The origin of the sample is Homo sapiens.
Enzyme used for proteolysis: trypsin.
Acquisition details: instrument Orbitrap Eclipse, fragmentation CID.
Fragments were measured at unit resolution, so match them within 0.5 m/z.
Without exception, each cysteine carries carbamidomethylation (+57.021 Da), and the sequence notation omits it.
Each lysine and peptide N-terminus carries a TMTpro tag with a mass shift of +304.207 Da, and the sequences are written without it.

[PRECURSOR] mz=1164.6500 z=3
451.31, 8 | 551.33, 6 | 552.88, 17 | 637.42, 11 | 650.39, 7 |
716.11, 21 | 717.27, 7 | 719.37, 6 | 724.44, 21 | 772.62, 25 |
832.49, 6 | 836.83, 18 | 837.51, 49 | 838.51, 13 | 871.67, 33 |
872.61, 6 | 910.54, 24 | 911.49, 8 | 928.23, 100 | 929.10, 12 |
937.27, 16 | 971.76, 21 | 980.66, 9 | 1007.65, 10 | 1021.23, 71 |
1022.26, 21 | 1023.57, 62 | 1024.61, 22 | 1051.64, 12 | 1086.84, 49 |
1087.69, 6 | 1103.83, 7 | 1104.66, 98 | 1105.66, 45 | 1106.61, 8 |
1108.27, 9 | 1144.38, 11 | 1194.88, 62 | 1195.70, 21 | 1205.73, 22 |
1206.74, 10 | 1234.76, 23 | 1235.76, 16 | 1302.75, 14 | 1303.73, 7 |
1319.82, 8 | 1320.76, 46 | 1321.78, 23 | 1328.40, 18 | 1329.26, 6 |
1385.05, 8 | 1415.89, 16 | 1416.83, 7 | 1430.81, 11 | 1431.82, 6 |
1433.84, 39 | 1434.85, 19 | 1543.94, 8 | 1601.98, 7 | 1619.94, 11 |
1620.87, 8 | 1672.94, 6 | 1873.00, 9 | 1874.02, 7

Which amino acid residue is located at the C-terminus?
Lysine (K).

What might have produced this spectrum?
FVCAQLPNPVLESISVIDTPGILSGEK
Confidence in the match: 99%

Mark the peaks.
  928.23 b14-H2O^2+
  1104.66 y8
  1021.23 b16-H2O^2+
  1194.88 b19^2+
  1023.57 b6
  1086.84 b17^2+
  837.51 y5
  1320.76 y10
  1105.66 y8 iso1
  1433.84 y11
  871.67 b13-H2O^2+
  772.62 b11^2+
  910.54 b5 or y15^2+
  1321.78 y10 iso1
  1234.76 b8
  1205.73 y9
  1024.61 b6 iso1
  971.76 b15-H2O^2+
  716.11 b10^2+
  724.44 y4
  1434.85 y11 iso1
  1328.40 b22^2+
  552.88 y8^2+
  1235.76 b8 iso1
  1415.89 y11-H2O
  937.27 b14^2+
  1302.75 y10-H2O
  838.51 y5 iso1
  1430.81 b10
  637.42 y3
  1144.38 b18^2+
  1619.94 y13
  1007.65 y7
  1206.74 y9 iso1
  1873.00 b14
  980.66 b15^2+
  1385.05 b23^2+
  1620.87 y13 iso1
  451.31 y1
  1543.94 b11
  1874.02 b14 iso1
  1601.98 y13-H2O
  1431.82 b10 iso1
  551.33 b2
  1672.94 b12

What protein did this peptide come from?
EH domain-containing protein 3 (EHD3, Q9NZN3), residues 136 to 162.

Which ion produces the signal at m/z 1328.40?
m/z 1328.40 is assigned as b22^2+, that is, the first 22 residues (FVCAQLPNPVLESISVIDTPGI), charge 2+.

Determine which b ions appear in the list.
b2, b6, b8, b10, b11, b12, b14, b15, b17, b18, b19, b22 and b23.

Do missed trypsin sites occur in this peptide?
It has none.